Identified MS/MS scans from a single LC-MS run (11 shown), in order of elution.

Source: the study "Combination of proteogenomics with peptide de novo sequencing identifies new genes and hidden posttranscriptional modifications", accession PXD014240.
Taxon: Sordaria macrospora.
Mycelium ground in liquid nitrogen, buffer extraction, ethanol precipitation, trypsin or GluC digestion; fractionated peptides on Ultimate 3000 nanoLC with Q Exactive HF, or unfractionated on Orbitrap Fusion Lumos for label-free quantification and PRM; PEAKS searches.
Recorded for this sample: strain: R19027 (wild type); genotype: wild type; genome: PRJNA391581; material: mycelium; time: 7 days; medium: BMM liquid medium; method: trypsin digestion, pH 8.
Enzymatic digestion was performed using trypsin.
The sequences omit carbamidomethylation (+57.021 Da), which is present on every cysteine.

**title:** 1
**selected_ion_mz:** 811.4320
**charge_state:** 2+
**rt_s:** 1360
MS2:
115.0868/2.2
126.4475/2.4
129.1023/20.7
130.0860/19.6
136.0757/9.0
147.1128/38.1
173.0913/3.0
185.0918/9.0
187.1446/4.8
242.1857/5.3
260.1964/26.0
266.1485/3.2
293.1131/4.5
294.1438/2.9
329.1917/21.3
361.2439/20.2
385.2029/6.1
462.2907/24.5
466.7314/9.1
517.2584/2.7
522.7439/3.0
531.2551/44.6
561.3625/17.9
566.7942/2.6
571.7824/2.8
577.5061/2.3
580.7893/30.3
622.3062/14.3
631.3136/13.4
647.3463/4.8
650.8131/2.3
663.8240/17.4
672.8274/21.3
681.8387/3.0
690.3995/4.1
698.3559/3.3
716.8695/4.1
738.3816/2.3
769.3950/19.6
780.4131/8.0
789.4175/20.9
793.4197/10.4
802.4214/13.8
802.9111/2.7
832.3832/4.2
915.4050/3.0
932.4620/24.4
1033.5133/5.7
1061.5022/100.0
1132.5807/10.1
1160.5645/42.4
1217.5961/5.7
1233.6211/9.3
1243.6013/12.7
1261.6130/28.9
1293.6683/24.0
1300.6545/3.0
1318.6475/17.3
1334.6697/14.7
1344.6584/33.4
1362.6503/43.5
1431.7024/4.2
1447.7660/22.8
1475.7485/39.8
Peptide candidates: {"TARPGSQAYEVTTIK": 0.99}
Modified residues: none; Precursor error: +1.4 ppm; Share of listed intensity explained: 84%; Bonds covered: 10 of 14; Organism: Sordaria macrospora
Interpreted peaks:
147.11 y1
260.20 y2
361.24 y3
462.29 y4
561.36 y5
690.40 y6
1293.67 y12
647.35 y12^2+
173.09 b2
329.19 b3
698.36 b7
769.40 b8
385.20 b8^2+
932.46 b9
466.73 b9^2+
1061.50 b10
531.26 b10^2+
1160.56 b11
580.79 b11^2+
1261.61 b12
631.31 b12^2+
1362.65 b13
681.84 b13^2+
1475.75 b14
738.38 b14^2+
129.10 y1-H2O
130.09 y1-NH3
242.19 y2-H2O
716.87 y13-NH3^2+
522.74 b10-NH3^2+
571.78 b11-H2O^2+
1243.60 b12-H2O
622.31 b12-H2O^2+
1344.66 b13-H2O
672.83 b13-H2O^2+
1132.58 a11
1233.62 a12
1334.67 a13
802.42 p-H2O^2+
802.91 p-NH3^2+
293.11 int YE
136.08 Imm-Y

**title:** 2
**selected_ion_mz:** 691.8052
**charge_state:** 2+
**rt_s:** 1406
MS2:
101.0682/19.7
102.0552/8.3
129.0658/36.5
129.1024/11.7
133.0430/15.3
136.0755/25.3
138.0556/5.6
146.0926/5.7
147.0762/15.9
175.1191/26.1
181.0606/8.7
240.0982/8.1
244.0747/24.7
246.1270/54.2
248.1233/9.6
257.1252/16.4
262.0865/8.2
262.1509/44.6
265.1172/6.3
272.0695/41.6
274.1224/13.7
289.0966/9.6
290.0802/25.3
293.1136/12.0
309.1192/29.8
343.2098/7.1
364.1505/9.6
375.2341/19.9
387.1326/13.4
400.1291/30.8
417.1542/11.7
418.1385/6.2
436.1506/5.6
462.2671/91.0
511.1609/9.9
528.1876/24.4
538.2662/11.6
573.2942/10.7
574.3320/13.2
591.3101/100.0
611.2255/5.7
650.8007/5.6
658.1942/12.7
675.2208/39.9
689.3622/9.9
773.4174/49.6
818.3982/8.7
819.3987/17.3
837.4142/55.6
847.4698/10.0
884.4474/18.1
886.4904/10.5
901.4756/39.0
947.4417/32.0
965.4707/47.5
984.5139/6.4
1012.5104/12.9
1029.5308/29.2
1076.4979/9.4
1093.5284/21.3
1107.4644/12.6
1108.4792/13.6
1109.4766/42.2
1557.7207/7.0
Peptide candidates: {"ECQQM(ox)VESLSR": 0.99}
Modified residues: oxidation on M5; Precursor error: -0.5 ppm; Share of listed intensity explained: 59%; Bonds covered: 8 of 10; Organism: Sordaria macrospora
Interpreted peaks:
175.12 y1
262.15 y2
375.23 y3
462.27 y4
591.31 y5
837.41 y7
965.47 y8
1093.53 y9
290.08 b2
418.14 b3
573.29 y5-H2O
773.42 y7-CH4SO
819.40 y7-H2O
901.48 y8-CH4SO
1029.53 y9-CH4SO
1076.50 y9-NH3
538.27 y9-H2O^2+
272.07 b2-H2O
400.13 b3-H2O
528.19 b4-H2O
675.22 b5-H2O
102.06 a1
262.09 a2
257.13 int QQ
289.10 int CQ
417.15 int CQQ
133.04 Imm-C(cam)
Likely co-fragmented peptide: CLCEEDANTLR/2 at m/z 690.80, with b2 274.12, y5 574.33, y6 689.36, y7 818.40, y8 947.44

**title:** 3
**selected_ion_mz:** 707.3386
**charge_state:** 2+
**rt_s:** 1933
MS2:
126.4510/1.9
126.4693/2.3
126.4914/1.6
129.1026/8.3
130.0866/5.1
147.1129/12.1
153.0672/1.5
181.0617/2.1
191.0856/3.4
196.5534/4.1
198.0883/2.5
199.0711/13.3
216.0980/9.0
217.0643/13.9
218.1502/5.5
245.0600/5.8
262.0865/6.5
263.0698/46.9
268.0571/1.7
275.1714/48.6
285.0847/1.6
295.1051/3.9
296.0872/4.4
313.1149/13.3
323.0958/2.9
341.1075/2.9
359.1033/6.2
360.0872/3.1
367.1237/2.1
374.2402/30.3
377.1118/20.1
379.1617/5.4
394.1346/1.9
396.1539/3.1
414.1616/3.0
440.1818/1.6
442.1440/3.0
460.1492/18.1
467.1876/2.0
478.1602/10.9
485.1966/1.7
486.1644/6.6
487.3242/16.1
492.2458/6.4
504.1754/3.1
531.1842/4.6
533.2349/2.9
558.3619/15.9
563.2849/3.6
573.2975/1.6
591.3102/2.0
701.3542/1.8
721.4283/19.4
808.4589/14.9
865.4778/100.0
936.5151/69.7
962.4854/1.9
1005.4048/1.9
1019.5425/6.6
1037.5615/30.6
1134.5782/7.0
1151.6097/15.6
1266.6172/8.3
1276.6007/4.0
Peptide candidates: {"M(ox)DNTAGSYALVGAK": 0.99}
Modified residues: oxidation on M1; Precursor error: +1.5 ppm; Share of listed intensity explained: 83%; Bonds covered: 12 of 13; Organism: Sordaria macrospora
Interpreted peaks:
147.11 y1
218.15 y2
275.17 y3
374.24 y4
487.32 y5
558.36 y6
721.43 y7
808.46 y8
865.48 y9
936.52 y10
1037.56 y11
1151.61 y12
263.07 b2
377.11 b3
478.16 b4
129.10 y1-H2O
130.09 y1-NH3
1134.58 y12-NH3
199.07 b2-CH4SO
245.06 b2-H2O
313.11 b3-CH4SO
359.10 b3-H2O
360.09 b3-NH3
414.16 b4-CH4SO
460.15 b4-H2O
485.20 b5-CH4SO
531.18 b5-H2O
198.09 int NT-H2O
216.10 int NT
379.16 int AGSY

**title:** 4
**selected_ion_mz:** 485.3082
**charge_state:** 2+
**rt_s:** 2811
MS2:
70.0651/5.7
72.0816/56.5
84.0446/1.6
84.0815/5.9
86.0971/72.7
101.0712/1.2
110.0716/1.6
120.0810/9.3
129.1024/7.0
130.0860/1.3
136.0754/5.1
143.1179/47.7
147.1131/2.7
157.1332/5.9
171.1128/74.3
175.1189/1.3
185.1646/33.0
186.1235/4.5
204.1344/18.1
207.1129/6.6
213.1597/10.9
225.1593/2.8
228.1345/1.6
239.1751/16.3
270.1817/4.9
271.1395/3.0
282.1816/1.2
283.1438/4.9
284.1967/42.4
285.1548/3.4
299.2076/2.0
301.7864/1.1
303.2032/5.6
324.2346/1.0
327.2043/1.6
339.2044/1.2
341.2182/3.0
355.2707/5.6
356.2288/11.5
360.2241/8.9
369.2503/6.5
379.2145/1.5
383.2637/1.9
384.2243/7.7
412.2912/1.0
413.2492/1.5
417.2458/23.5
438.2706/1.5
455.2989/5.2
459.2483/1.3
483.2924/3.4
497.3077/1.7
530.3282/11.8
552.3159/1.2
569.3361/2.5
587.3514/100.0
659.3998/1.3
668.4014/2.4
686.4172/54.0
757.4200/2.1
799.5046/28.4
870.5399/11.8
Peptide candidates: {"VALVGLGGVGK": 0.99}
Modified residues: none; Precursor error: -0.0 ppm; Share of listed intensity explained: 84%; Bonds covered: 10 of 10
Interpreted peaks:
147.11 y1
204.13 y2
303.20 y3
360.22 y4
417.25 y5
530.33 y6
587.35 y7
686.42 y8
799.50 y9
870.54 y10
171.11 b2
284.20 b3
383.26 b4
129.10 y1-H2O
130.09 y1-NH3
186.12 y2-H2O
143.12 a2
355.27 a4
185.16 int LV-CO
213.16 int LV
228.13 int GLG
270.18 int LVG
271.14 int GGVG
285.15 int GLGG
327.20 int VGLG
341.22 int ALVG
72.08 Imm-V
84.08 Imm-K-NH3
86.10 Imm-L/I

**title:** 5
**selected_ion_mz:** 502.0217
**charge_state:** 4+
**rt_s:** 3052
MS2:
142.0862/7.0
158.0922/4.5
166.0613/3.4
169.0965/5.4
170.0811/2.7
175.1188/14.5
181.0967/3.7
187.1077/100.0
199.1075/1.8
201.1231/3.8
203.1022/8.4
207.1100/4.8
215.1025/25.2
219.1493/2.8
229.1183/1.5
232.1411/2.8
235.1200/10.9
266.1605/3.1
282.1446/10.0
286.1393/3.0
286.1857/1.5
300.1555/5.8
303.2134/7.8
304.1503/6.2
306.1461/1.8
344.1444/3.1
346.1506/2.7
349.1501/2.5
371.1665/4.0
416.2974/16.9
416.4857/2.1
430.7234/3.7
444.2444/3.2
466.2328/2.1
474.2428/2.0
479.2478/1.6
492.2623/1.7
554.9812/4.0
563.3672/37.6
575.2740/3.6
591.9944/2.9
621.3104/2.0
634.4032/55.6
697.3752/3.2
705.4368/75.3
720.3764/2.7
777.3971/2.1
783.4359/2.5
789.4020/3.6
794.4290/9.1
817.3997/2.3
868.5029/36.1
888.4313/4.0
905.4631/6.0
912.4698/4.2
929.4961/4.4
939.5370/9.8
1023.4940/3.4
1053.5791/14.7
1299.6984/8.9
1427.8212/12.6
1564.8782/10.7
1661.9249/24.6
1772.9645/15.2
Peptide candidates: {"DVEPHKFVNAYAAFLKR": 0.99}
Modified residues: none; Precursor error: -0.2 ppm; Share of listed intensity explained: 75%; Bonds covered: 13 of 16; Organism: Sordaria macrospora
Interpreted peaks:
175.12 y1
303.21 y2
416.30 y3
563.37 y4
634.40 y5
705.44 y6
868.50 y7
939.54 y8
1053.58 y9
1427.82 y12
1564.88 y13
1661.92 y14
215.10 b2
344.14 b3
158.09 y1-NH3
286.19 y2-NH3
1772.96 y15-H2O
187.11 a2
201.12 int VE-CO
229.12 int VE
235.12 int PH
266.16 int HK
306.15 int AYA
349.15 int NAY

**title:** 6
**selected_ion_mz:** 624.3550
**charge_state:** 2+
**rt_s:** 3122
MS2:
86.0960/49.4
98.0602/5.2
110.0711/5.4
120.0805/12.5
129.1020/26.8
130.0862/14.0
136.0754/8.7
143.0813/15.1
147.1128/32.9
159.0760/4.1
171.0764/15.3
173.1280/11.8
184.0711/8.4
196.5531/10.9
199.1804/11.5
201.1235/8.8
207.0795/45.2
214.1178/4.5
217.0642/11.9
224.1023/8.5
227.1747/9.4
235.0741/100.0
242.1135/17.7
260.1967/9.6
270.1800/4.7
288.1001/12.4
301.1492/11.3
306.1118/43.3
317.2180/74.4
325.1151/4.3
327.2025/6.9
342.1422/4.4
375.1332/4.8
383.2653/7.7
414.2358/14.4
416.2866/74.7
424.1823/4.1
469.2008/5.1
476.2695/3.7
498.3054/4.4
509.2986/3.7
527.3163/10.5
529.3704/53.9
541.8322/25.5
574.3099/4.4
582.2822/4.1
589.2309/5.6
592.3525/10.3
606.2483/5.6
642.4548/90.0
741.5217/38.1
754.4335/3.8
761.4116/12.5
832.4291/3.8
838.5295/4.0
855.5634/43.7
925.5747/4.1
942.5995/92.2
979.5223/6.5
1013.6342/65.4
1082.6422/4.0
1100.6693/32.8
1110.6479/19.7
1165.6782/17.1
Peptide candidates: {"M(ox)SASNVLIVGLK": 0.99}
Modified residues: oxidation on M1; Precursor error: -0.0 ppm; Share of listed intensity explained: 83%; Bonds covered: 11 of 11
Interpreted peaks:
147.11 y1
260.20 y2
317.22 y3
416.29 y4
529.37 y5
642.45 y6
741.52 y7
855.56 y8
942.60 y9
1013.63 y10
1100.67 y11
235.07 b2
306.11 b3
832.43 b8
129.10 y1-H2O
130.09 y1-NH3
925.57 y9-NH3
541.83 y11-H2O^2+
171.08 b2-CH4SO
217.06 b2-H2O
242.11 b3-CH4SO
288.10 b3-H2O
375.13 b4-H2O
589.23 b6-NH3
207.08 a2
592.35 p-CH4SO^2+
159.08 int SA
199.18 int LI-CO
214.12 int NV
227.17 int LI
270.18 int IVG
301.15 int SNV
327.20 int NVL
383.27 int LIVG
414.24 int SNVL
86.10 Imm-L/I

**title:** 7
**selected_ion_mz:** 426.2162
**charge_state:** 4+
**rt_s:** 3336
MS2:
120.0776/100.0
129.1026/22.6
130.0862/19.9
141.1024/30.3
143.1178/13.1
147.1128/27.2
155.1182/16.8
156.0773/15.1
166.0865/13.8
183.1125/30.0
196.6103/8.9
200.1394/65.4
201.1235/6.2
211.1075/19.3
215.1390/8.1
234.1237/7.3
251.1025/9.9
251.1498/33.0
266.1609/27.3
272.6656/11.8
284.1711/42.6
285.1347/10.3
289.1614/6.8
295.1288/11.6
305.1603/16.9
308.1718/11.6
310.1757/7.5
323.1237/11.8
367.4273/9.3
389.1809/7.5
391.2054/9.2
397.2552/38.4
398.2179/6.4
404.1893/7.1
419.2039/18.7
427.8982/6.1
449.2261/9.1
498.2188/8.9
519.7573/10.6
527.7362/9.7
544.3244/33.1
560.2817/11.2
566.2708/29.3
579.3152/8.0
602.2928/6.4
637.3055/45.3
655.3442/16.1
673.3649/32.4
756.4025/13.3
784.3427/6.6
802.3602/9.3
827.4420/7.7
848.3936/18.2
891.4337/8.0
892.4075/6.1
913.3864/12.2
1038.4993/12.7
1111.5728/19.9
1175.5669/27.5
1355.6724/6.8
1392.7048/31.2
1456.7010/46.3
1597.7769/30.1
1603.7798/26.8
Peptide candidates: {"NLEGIHFAM(ox)EFLHK": 0.99}
Modified residues: oxidation on M9; Precursor error: +0.7 ppm; Share of listed intensity explained: 42%; Bonds covered: 9 of 13; Organism: Sordaria macrospora
Interpreted peaks:
147.11 y1
284.17 y2
397.26 y3
544.32 y4
272.67 y4^2+
673.36 y5
891.43 y7
1038.50 y8
519.76 y8^2+
1175.57 y9
449.23 y11^3+
129.10 y1-H2O
130.09 y1-NH3
266.16 y2-H2O
756.40 y6-CH4SO
827.44 y7-CH4SO
1111.57 y9-CH4SO
1456.70 y12-H2O
211.11 b2-NH3
200.14 a2
308.17 int GIH
398.22 int IHF

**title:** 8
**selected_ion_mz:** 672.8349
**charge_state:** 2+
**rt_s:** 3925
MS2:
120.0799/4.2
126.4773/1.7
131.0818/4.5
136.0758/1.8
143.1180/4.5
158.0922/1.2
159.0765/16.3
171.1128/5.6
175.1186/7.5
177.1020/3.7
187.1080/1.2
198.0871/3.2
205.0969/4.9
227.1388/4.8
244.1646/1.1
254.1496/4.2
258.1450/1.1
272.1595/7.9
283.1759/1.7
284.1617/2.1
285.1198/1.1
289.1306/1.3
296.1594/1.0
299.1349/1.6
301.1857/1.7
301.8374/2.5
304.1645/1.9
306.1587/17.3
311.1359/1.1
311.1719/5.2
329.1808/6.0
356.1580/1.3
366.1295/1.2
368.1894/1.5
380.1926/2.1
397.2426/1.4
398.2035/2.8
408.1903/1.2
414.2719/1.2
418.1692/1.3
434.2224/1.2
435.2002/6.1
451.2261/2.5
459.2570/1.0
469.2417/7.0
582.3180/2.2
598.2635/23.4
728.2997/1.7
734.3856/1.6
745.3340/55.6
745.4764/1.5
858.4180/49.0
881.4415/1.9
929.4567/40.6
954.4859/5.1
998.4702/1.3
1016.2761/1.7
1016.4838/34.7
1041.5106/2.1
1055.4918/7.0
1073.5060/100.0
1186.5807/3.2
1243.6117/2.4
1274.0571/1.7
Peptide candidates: {"TGLGSALFYEMR": 0.99}
Modified residues: none; Precursor error: +0.7 ppm; Share of listed intensity explained: 87%; Bonds covered: 11 of 11; Organism: Sordaria macrospora
Interpreted peaks:
175.12 y1
306.16 y2
435.20 y3
598.26 y4
745.33 y5
858.42 y6
929.46 y7
1016.48 y8
1073.51 y9
1186.58 y10
1243.61 y11
159.08 b2
272.16 b3
329.18 b4
158.09 y1-NH3
289.13 y2-NH3
728.30 y5-NH3
998.47 y8-H2O
1055.49 y9-H2O
254.15 b3-H2O
311.17 b4-H2O
398.20 b5-H2O
469.24 b6-H2O
582.32 b7-H2O
131.08 a2
244.16 a3
301.19 a4
143.12 int GL-CO
171.11 int GL
258.15 int LGS
311.14 int FY
120.08 Imm-F
136.08 Imm-Y

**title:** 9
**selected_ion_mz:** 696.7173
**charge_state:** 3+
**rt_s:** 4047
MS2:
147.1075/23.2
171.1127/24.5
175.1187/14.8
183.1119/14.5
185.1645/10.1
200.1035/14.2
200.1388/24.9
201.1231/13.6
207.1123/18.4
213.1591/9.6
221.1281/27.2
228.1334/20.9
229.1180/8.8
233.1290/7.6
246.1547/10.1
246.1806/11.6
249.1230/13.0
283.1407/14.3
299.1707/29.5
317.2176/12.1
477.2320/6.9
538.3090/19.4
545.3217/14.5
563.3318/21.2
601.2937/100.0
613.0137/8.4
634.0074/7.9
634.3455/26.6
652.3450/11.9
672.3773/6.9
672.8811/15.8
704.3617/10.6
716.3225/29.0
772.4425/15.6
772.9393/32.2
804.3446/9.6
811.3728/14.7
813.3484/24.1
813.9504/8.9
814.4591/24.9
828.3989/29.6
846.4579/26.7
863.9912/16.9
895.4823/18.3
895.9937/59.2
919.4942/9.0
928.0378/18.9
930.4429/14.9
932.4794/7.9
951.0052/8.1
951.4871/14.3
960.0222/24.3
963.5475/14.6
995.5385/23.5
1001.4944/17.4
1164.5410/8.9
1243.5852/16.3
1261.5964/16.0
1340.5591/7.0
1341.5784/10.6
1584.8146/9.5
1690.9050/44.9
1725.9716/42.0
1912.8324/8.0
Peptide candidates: {"VAQVM(ox)SLLDRETALVEAVK": 0.90}
Modified residues: oxidation on M5; Precursor error: +0.2 ppm; Share of listed intensity explained: 19%; Bonds covered: 8 of 18; Organism: Sordaria macrospora
Interpreted peaks:
246.18 y2
317.22 y3
545.32 y5
672.38 y12^2+
772.44 y14^2+
1690.91 y15
895.48 y16^2+
171.11 b2
299.17 b3
1725.97 y16-CH4SO
951.01 y17-NH3^2+

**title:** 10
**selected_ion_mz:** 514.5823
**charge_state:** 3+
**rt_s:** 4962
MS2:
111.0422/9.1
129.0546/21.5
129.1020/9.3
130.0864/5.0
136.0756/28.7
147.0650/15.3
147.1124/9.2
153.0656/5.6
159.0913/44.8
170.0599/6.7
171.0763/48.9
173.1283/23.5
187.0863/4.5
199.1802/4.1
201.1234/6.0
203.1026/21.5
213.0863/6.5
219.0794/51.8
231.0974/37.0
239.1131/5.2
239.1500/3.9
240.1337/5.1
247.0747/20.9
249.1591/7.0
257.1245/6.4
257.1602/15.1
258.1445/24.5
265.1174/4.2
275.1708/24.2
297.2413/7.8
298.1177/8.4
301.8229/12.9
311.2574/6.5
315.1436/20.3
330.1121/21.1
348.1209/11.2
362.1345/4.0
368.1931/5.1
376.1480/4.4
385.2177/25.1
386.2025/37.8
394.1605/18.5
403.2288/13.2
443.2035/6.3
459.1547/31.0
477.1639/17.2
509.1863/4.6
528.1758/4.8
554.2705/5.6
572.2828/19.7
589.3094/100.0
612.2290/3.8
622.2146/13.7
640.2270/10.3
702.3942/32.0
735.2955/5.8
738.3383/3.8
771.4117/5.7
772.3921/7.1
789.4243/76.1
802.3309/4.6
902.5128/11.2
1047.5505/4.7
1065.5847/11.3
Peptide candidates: {"DMTEYLSLWQQK": 0.99}
Modified residues: none; Precursor error: +1.2 ppm; Share of listed intensity explained: 79%; Bonds covered: 10 of 11; Organism: Sordaria macrospora
Interpreted peaks:
147.11 y1
275.17 y2
403.23 y3
589.31 y4
702.39 y5
789.42 y6
902.51 y7
247.07 b2
348.12 b3
477.16 b4
640.23 b5
129.10 y1-H2O
130.09 y1-NH3
257.16 y2-H2O
258.14 y2-NH3
385.22 y3-H2O
386.20 y3-NH3
572.28 y4-NH3
771.41 y6-H2O
772.39 y6-NH3
1047.55 y8-H2O
330.11 b3-H2O
459.15 b4-H2O
622.21 b5-H2O
735.30 b6-H2O
219.08 a2
612.23 a5
173.13 int LS-CO
201.12 int LS
203.10 int TE-CO
213.09 int TE-H2O
231.10 int TE
257.12 int QQ
315.14 int WQ
362.13 int MTE
376.15 int TEY-H2O
394.16 int TEY
443.20 int WQQ
136.08 Imm-Y
159.09 Imm-W

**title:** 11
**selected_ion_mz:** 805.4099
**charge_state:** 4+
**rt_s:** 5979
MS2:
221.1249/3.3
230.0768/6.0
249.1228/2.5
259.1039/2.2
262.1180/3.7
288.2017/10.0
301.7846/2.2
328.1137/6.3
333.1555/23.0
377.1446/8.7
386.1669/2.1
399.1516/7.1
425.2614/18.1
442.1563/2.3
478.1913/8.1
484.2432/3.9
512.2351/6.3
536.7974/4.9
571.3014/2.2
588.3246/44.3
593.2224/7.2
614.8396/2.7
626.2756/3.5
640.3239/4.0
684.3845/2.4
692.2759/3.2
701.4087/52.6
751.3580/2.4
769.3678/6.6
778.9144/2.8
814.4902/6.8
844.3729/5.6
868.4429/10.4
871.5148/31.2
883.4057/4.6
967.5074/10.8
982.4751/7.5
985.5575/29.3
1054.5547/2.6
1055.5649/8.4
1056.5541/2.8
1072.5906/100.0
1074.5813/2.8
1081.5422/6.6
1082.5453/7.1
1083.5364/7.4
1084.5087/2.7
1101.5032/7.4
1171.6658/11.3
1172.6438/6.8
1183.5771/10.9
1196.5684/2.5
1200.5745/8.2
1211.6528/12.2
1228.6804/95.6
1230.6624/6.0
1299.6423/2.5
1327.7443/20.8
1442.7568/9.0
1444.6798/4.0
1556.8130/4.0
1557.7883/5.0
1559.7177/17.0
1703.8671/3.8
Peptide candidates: {"FANPDDALKEVVDTFNDVGVSNGIIYHLR": 0.99}
Modified residues: none; Precursor error: +1.9 ppm; Share of listed intensity explained: 81%; Bonds covered: 19 of 28; Organism: Sordaria macrospora
Interpreted peaks:
288.20 y2
425.26 y3
588.32 y4
701.41 y5
814.49 y6
871.51 y7
985.56 y8
1072.59 y9
536.80 y9^2+
1171.67 y10
1228.68 y11
614.84 y11^2+
1327.74 y12
1442.76 y13
1556.81 y14
778.91 y14^2+
1703.87 y15
333.16 b3
844.37 b8
1101.50 b10
1200.57 b11
1299.64 b12
571.30 y4-NH3
684.38 y5-NH3
1055.56 y9-NH3
1211.65 y11-NH3
1084.51 b10-NH3
1183.58 b11-NH3
230.08 int ND
249.12 int TF
259.10 int SNG
262.12 int FN
328.11 int PDD
377.14 int FND
386.17 int NDVG
399.15 int PDDA
442.16 int NPDD
478.19 int DTFN
512.24 int PDDAL
640.32 int PDDALK